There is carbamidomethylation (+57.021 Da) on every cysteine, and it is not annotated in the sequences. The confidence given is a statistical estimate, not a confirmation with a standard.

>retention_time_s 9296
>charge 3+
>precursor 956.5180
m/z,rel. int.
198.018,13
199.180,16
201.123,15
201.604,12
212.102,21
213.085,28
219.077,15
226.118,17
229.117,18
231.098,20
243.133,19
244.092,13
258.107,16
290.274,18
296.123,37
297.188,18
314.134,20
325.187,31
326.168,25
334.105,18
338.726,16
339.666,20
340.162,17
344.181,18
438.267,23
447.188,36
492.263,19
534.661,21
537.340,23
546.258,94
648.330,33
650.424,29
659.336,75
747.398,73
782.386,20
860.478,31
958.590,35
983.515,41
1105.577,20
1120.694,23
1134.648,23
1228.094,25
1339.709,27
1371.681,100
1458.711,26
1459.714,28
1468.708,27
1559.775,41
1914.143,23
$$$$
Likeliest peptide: M(+15.99)ADLVIPGGILVITSPYTFLEEFTPK
Posterior probability: 90%
Lower-ranked matches: none
Modified residues: oxidation on M1 | Elemental formula: C135H211N27O39S | Calculated mass: 2866.5078 Da | Precursor mass error: +8.5 ppm | Share of listed intensity explained: 42% | Backbone bonds with an ion: 9 of 25 | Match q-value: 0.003 | Species: Mytilus edulis | Precursor neutral mass: 2866.532 Da
Identified fragments: 1371.681 (y(11)); 1458.711 (y(12) +S); 1559.775 (y(13) +T); 219.077 (b(2) +M(+15.99)A); 334.105 (b(3) +D); 447.188 (b(4) +L); 546.258 (b(5) +V); 659.336 (b(6) +I); 983.515 (b(10)); 212.102 (int PGG); 325.187 (int IPGG); 438.267 (int PGGIL); 537.340 (int PGGILV); 1459.714 (y(12) isotope)

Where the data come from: Organism: Mytilus edulis. Sample details: material: digestive gland mitochondria; extract: phosphoprotein enrichment; treatment: normoxic control. The protein sample was treated with trypsin for digestion. Data acquired on Q Exactive.